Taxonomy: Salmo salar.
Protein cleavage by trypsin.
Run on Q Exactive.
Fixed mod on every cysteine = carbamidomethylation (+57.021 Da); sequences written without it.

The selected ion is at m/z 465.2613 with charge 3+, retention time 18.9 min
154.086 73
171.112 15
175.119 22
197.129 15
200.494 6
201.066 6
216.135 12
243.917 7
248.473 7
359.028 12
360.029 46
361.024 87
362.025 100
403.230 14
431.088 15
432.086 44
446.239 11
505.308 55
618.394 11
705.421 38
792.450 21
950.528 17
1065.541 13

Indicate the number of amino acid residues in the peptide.
Its length is 13 residues.

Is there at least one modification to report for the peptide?
None.

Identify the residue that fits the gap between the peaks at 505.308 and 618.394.
Measured gap 113.086 versus residue mass 113.084: a match to leucine or isoleucine (L/I).

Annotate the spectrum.
175.119 is y1 +R, 505.308 is y4 +TTK, 618.394 is y5 +L, 705.421 is y6 +S, 792.450 is y7 +S, 950.528 is y9 +GT, 1065.541 is y10 +D, 216.135 is b2 +SK

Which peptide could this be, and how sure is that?
SKLDGTSSLTTKR
Confidence: 99%

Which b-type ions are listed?
b2.